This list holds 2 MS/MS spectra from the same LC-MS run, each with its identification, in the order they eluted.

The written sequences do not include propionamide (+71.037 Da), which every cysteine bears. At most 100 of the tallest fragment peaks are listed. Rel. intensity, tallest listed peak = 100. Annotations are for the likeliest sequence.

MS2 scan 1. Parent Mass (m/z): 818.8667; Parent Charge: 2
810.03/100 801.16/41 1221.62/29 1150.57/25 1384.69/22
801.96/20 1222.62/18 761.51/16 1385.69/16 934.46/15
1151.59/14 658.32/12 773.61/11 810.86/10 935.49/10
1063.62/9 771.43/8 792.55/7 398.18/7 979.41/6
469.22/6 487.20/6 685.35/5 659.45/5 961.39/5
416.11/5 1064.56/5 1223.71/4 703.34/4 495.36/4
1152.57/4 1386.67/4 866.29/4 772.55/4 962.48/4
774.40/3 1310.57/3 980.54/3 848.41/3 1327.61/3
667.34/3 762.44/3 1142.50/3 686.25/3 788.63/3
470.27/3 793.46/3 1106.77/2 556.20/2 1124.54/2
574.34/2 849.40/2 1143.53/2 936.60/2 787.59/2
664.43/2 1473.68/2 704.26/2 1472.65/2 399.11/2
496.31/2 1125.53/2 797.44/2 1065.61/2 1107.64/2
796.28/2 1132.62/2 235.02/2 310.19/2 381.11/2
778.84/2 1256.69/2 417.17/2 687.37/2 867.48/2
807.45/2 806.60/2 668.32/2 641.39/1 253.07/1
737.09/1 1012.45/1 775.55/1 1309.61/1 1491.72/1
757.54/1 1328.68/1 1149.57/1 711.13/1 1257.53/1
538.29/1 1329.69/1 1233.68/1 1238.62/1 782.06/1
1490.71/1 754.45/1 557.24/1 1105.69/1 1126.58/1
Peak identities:
  310.19 y_2
  495.36 y_4
  658.32 y_5
  771.43 y_6
  934.46 y_7
  1063.62 y_8
  1150.57 y_9
  1221.62 y_10
  1384.69 y_11
  761.51 y_12++
  416.11 b_3
  487.20 b_4
  574.34 b_5
  703.34 b_6
  866.29 b_7
  979.41 b_8
  1142.50 b_9
  1327.61 b_11
  398.18 b_3-H2O
  469.22 b_4-H2O
  556.20 b_5-H2O
  685.35 b_6-H2O
  848.41 b_7-H2O
  961.39 b_8-H2O
  1124.54 b_9-H2O
  1310.57 b_11-NH3
  1472.65 b_12-H2O
  1473.68 b_12-NH3
  810.03 precursor-H2O++
  417.17 b_3 isotope
  659.45 y_5 isotope
  704.26 b_6 isotope
  772.55 y_6 isotope
  867.48 b_7 isotope
  935.49 y_7 isotope
  980.54 b_8 isotope
  1064.56 y_8 isotope
  1143.53 b_9 isotope
  1151.59 y_9 isotope
  1222.62 y_10 isotope
  1328.68 b_11 isotope
  1385.69 y_11 isotope
Top hit: N[+0.9840]HYASEYIYNAYK
Probability correct: 0.95
Taxon: Clostridioides difficile
Observed mass: 1635.719 Da
Order not shown by the fragments: N10-A11, Y12-K13

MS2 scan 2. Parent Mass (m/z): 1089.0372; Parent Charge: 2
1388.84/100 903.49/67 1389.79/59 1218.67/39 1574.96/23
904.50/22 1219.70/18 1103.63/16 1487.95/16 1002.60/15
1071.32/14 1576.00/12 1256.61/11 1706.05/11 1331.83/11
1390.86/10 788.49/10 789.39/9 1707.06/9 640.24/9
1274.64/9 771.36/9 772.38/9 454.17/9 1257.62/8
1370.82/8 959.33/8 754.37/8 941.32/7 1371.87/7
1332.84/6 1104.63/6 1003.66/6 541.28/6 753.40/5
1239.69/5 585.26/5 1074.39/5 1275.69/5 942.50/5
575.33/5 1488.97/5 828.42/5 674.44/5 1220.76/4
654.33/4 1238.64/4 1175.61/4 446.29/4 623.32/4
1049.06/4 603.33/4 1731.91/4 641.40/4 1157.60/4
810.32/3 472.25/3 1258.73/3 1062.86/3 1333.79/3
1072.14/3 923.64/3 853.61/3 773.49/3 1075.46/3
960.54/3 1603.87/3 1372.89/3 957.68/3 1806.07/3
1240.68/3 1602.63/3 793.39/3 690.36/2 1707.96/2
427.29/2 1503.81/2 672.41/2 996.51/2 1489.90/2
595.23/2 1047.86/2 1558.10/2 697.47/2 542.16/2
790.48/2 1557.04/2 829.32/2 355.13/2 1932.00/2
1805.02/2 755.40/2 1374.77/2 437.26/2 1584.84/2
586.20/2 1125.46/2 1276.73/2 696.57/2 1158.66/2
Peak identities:
  446.29 y_4
  674.44 y_6
  788.49 y_7
  903.49 y_8
  1002.60 y_9
  1103.63 y_10
  1218.67 y_11
  1331.83 y_12
  1388.84 y_13
  1487.95 y_14
  1574.96 y_15
  1706.05 y_16
  853.61 y_16++
  1805.02 y_17
  472.25 b_4
  603.33 b_5
  690.36 b_6
  789.39 b_7
  1074.39 b_10
  1175.61 b_11
  1274.64 b_12
  1503.81 b_14
  1731.91 b_16
  1932.00 b_18
  1370.82 y_13-H2O
  355.13 b_3-H2O
  454.17 b_4-H2O
  585.26 b_5-H2O
  672.41 b_6-H2O
  771.36 b_7-H2O
  828.42 b_8-H2O
  1157.60 b_11-H2O
  1256.61 b_12-H2O
  1584.84 b_15-H2O
  790.48 b_7 isotope
  904.50 y_8 isotope
  1003.66 y_9 isotope
  1075.46 b_10 isotope
  1104.63 y_10 isotope
  1219.70 y_11 isotope
  1275.69 b_12 isotope
  1332.84 y_12 isotope
  1371.87 y_13-H2O isotope
  1389.79 y_13 isotope
  1488.97 y_14 isotope
  1576.00 y_15 isotope
  1707.06 y_16 isotope
Top hit: ENEVMSVGLDTVN[+0.9840]NVESLVK
Probability correct: 0.99
Observed mass: 2176.060 Da
Order not shown by the fragments: E1-E3, V15-E16, S17-L18, V19-K20

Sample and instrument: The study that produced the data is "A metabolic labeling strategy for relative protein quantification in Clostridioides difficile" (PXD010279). organism=Clostridioides difficile 630. The study establishes 15N metabolic labeling for relative protein quantification in Clostridioides difficile 630Δerm. Cytosolic proteomes of cells grown in complex medium (BHI) and two minimal media (CDMM, CDCM), harvested in late exponential and early stationary phase in biological triplicates, were spiked with a 15N-labelled heavy standard and compared with label-free quantification (NSAF, LFQ). Sample details: strain: 630Δerm; material: cells; extract: cytosolic protein fraction; medium: brain heart infusion (BHI) complex medium; time: late exponential phase; internal standard: 15N-labelled cells grown on 15N-CDCM. Enzyme: trypsin. Setup: LTQ Orbitrap Velos, CID. Fragments were measured at unit resolution, so match them within 0.5 m/z.